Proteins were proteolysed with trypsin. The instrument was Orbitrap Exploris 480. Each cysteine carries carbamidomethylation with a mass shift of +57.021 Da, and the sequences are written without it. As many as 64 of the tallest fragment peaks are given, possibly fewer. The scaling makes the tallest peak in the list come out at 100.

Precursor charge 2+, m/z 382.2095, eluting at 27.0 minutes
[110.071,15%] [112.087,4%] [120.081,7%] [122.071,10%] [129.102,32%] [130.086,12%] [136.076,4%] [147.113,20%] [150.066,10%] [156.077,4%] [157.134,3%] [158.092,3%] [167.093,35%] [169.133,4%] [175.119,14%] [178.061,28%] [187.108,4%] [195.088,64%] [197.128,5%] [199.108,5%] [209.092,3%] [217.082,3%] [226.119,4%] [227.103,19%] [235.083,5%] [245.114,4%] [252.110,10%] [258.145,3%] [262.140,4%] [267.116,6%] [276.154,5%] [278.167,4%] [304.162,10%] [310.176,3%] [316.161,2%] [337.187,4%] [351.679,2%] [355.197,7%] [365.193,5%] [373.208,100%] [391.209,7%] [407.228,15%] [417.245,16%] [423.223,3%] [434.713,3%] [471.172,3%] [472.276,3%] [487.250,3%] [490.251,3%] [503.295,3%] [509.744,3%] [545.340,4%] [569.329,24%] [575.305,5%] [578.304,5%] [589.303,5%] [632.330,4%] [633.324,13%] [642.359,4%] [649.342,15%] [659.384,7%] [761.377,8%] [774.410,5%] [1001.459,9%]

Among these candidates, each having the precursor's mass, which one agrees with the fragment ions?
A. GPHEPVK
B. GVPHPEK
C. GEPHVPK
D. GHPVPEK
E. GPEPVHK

Choose D, GHPVPEK.

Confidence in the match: 99%
Assignments:
m/z 110.07: immonium H
m/z 129.10: y1-H2O
m/z 130.09: y1-NH3
m/z 147.11: y1
m/z 167.09: a2
m/z 169.13: int PV-CO
m/z 195.09: b2
m/z 197.13: int PV
m/z 199.11: int PE-CO
m/z 209.09: int PE-H2O
m/z 227.10: int PE
m/z 258.15: y2-H2O
m/z 276.15: y2
m/z 355.20: y3-H2O
m/z 373.21: y3
m/z 391.21: b4
m/z 423.22: int PVPE
m/z 472.28: y4
m/z 569.33: y5